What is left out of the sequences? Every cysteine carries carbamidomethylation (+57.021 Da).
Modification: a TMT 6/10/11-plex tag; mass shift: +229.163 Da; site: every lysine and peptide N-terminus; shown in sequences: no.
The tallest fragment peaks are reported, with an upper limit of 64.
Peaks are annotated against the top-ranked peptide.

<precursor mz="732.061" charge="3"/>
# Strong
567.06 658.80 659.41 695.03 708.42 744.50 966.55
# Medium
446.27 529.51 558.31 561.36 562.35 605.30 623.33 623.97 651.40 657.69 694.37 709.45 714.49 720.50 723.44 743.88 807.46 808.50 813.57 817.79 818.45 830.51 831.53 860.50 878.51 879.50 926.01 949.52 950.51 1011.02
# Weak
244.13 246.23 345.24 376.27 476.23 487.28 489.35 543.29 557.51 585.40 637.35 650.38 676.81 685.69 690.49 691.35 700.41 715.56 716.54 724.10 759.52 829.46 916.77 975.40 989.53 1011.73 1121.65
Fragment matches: 246.23: y2, 345.24: y3, 446.27: y4, 543.29: y5-H2O, 557.51: b4, 561.36: y5, 562.35: y5+i, 567.06: b11²⁺, 623.33: b12²⁺, 658.80: b13²⁺, 691.35: y6-NH3, 694.37: b14²⁺, 708.42: y6, 743.88: b15²⁺, 759.52: b6, 807.46: y7, 817.79: b16²⁺, 830.51: b7, 831.53: b7+i, 860.50: y8-H2O, 878.51: y8, 949.52: y9, 975.40: b19²⁺
Sequence: QAGATTASTGGLAAVFDTVAR
Match confidence: near certain
Molecular formula: C91[13C]4H157N26[15N]O32
Theoretical neutral mass: 2193.1593 Da
Bonds covered: 12 of 20
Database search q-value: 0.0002
Source protein: Phosphatidylinositol N-acetylglucosaminyltransferase subunit Q (PIGQ, Q9BRB3)
Neutral mass: 2193.161 Da

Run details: Origin (species): Homo sapiens. Experimental condition: run type: fraction series; strain: Jurkat; material: cells; health: T-cell acute lymphoblastic leukemia cell line; time: 4 hours; tmt channels: vehicle (DMSO) x3, ALV1 1 µM, ALV2 1 µM; fraction: 9. The peptides come from proteins digested with trypsin. MS2 spectra: CID, acquired on Orbitrap Fusion Lumos. Low-resolution MS/MS; allow 0.5 m/z on fragment masses.